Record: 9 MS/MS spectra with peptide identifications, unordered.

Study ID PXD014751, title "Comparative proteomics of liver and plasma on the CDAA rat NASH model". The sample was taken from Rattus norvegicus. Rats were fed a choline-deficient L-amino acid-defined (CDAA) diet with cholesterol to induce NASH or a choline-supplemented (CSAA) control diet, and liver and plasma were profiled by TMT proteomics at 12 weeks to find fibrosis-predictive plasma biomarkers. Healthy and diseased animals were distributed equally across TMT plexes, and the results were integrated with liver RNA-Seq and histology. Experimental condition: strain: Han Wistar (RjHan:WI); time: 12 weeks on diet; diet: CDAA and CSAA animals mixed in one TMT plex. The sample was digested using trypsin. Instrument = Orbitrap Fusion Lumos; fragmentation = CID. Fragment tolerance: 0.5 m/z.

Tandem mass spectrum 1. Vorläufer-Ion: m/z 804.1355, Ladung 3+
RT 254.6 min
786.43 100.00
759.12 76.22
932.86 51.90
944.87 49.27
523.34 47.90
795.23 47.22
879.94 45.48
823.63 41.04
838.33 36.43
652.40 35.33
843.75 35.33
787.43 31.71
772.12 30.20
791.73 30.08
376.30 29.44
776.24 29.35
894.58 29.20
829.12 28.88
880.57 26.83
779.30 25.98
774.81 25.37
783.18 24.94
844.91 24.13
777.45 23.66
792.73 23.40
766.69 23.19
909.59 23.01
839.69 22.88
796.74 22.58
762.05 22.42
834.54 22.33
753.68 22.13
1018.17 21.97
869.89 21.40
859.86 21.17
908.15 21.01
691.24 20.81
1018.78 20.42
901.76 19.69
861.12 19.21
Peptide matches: {"[+229.1629]-TATFAISILQQLEIEFK[+229.1629]": 0.90}
Fragment assignments: 376.30 = y1 | 523.34 = y2 | 652.40 = y3 | 759.12 = b12++ | 823.63 = b13++ | 834.54 = b6 | 879.94 = b14++ | 894.58 = y5 | 944.87 = b15++ | 1018.17 = b16++

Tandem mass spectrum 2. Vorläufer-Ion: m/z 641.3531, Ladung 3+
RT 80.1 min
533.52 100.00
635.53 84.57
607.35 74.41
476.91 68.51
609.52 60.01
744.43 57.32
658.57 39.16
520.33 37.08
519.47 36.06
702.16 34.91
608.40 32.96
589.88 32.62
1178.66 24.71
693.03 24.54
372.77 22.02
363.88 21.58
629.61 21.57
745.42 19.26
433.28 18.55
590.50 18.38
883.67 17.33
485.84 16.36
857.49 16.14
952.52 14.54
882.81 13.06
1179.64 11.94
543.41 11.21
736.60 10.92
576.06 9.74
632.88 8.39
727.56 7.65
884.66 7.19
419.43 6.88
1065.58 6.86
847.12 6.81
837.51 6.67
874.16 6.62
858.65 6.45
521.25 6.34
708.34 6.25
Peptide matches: {"[+229.1629]-AAQAHEDIIHSSGK[+229.1629]": 0.99}
Fragment assignments: 372.77 = y5++ | 419.43 = b6++ | 433.28 = y2 | 476.91 = b7++ | 485.84 = y7++ | 520.33 = y3 | 521.25 = y3 isotope | 533.52 = b8++ | 543.41 = y8++ | 589.88 = b9++ | 607.35 = y4 | 608.40 = y4 isotope | 635.53 = precursor-H2O+++ | 658.57 = b10++ | 693.03 = b11-H2O++ | 702.16 = b11++ | 708.34 = b5 | 736.60 = b12-H2O++ | 744.43 = y5 | 837.51 = b6 | 857.49 = y6 | 858.65 = y6 isotope | 952.52 = b7 | 1065.58 = b8 | 1178.66 = b9 | 1179.64 = b9 isotope

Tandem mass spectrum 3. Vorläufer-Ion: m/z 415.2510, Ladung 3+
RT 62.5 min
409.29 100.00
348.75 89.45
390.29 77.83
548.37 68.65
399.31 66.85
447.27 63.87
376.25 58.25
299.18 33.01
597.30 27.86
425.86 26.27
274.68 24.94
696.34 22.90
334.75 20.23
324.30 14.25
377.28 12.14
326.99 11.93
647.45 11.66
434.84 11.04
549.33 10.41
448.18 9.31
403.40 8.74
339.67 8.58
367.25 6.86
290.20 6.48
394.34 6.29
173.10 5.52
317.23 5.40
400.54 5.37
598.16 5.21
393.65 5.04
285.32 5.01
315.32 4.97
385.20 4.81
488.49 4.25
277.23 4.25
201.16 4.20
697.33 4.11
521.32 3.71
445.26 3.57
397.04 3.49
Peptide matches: {"[+229.1629]-HTEVTAK[+229.1629]": 0.99}
Fragment assignments: 274.68 = y3++ | 299.18 = b3++ | 315.32 = y4-H2O++ | 324.30 = y4++ | 339.67 = b4-H2O++ | 348.75 = b4++ | 367.25 = b1 | 376.25 = y1 | 377.28 = y1 isotope | 390.29 = b5-H2O++ | 399.31 = b5++ | 409.29 = precursor-H2O+++ | 425.86 = b6-H2O++ | 434.84 = b6++ | 447.27 = y2 | 448.18 = y2 isotope | 548.37 = y3 | 549.33 = y3 isotope | 597.30 = b3 | 598.16 = b3 isotope | 647.45 = y4 | 696.34 = b4 | 697.33 = b4 isotope

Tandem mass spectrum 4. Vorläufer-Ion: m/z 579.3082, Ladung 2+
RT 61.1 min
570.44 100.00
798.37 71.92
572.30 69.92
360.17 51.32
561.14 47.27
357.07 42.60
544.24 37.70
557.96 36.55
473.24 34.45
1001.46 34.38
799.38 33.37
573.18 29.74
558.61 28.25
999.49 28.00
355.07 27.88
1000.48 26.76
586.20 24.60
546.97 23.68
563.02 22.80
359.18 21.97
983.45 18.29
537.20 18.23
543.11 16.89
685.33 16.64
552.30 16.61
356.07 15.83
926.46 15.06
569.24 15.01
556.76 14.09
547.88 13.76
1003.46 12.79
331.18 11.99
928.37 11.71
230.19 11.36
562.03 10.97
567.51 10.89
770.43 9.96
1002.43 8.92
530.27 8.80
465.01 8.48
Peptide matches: {"[+229.1629]-ENVPEQGR": 0.99}
Fragment assignments: 331.18 = a1 | 359.18 = b1 | 360.17 = y3 | 473.24 = b2 | 544.24 = a3 | 569.24 = y5-NH3 | 570.44 = precursor-H2O++ | 572.30 = b3 | 573.18 = b3 isotope | 586.20 = y5 | 685.33 = y6 | 770.43 = a5 | 798.37 = b5 | 799.38 = y7 | 926.46 = b6 | 983.45 = b7

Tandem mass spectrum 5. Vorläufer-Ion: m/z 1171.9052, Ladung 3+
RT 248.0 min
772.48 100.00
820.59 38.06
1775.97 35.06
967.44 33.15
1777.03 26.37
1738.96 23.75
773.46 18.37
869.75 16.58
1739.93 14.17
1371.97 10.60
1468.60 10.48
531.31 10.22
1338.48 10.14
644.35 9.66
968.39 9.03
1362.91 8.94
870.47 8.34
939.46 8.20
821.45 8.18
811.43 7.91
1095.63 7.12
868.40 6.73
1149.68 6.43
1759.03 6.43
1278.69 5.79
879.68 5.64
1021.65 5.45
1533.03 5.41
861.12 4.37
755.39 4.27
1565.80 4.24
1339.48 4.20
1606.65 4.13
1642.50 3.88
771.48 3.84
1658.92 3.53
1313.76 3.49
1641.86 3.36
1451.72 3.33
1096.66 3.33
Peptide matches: {"[+229.1629]-SVDIQPPEDEDQGVPLSSIEQTVNQEFANV": 0.90}
Fragment assignments: 531.31 = b3 | 644.35 = b4 | 755.39 = b5-NH3 | 772.48 = b5 | 773.46 = b5 isotope | 820.59 = b13++ | 821.45 = y7 | 869.75 = b6 or b14++ | 879.68 = y16-H2O++ | 1021.65 = y9 | 1095.63 = b8 | 1096.66 = b8 isotope | 1149.68 = y10 | 1278.69 = y11 | 1338.48 = b23-H2O++ | 1362.91 = y25-H2O++ | 1468.60 = b25++ | 1533.03 = b26++ | 1606.65 = b27++ | 1641.86 = b28++ | 1738.96 = b14 | 1739.93 = b14 isotope | 1775.97 = y16 | 1777.03 = y16 isotope

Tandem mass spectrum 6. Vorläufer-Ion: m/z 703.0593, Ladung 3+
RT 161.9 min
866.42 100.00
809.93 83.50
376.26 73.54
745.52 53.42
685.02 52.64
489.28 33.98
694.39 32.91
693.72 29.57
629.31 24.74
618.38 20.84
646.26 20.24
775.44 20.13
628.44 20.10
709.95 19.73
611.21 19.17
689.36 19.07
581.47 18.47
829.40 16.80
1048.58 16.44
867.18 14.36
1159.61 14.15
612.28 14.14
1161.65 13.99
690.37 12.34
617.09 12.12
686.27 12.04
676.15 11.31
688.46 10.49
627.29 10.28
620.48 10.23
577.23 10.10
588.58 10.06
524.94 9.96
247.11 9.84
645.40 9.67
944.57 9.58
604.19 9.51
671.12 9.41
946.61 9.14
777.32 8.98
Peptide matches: {"[+229.1629]-VSPYVSGEIQEAEIK[+229.1629]": 0.99}
Fragment assignments: 376.26 = y1 | 489.28 = y2 | 524.94 = b8++ | 581.47 = b9++ | 618.38 = y3 | 645.40 = b10++ | 689.36 = y4 | 709.95 = b11++ | 745.52 = b12++ | 775.44 = b5 | 809.93 = b13++ | 866.42 = b14++ | 946.61 = y6 | 1048.58 = b8 | 1161.65 = b9

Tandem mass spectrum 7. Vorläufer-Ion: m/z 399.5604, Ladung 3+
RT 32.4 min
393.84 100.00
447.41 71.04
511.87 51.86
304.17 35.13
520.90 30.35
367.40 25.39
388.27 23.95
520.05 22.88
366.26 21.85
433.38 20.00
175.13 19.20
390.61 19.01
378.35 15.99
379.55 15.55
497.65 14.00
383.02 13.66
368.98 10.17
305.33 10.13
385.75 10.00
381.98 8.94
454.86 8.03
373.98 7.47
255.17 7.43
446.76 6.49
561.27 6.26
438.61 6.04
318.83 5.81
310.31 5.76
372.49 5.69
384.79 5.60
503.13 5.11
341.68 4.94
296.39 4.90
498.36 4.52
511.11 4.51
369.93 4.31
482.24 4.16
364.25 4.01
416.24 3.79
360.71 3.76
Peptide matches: {"[+229.1629]-RIHQEER": 0.90}
Fragment assignments: 175.13 = y1 | 304.17 = y2 | 383.02 = b4++ | 393.84 = precursor-H2O+++ | 433.38 = y3 | 447.41 = b5++ | 511.87 = b6++ | 561.27 = y4

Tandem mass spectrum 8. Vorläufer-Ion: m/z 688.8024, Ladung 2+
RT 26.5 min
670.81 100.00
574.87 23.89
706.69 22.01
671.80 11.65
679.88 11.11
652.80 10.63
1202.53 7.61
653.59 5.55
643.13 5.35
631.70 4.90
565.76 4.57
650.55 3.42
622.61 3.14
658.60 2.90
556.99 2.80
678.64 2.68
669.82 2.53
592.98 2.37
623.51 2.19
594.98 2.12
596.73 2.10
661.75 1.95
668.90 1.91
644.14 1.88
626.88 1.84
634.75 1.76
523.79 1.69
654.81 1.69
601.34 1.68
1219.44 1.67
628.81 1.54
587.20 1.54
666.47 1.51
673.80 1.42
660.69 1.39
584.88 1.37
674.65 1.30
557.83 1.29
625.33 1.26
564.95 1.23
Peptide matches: {"[+229.1629]-GC[+57.0215]QQSHC[+57.0215]DR": 0.90}
Fragment assignments: 679.88 = precursor-H2O++ | 1202.53 = b8

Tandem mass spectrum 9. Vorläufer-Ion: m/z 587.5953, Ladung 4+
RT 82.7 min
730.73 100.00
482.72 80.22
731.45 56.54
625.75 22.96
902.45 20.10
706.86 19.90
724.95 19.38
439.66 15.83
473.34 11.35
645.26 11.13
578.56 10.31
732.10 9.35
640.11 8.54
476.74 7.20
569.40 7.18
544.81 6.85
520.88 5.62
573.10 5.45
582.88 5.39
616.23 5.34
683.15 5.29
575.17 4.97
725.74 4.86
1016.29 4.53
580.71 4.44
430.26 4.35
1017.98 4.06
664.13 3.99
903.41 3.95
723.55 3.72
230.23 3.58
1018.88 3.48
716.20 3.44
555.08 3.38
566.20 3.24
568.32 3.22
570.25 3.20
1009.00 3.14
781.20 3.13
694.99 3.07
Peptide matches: {"[+229.1629]-AESQAADEK[+229.1629]K[+229.1629]EPK[+229.1629]": 0.99}
Fragment assignments: 430.26 = b2 | 473.34 = y2 | 482.72 = y6+++ | 625.75 = b11+++ | 640.11 = y11+++ | 645.26 = b4 | 694.99 = b9++ | 716.20 = b5 | 723.55 = y6++ | 781.20 = y7++ | 902.45 = b7 | 903.41 = b7 isotope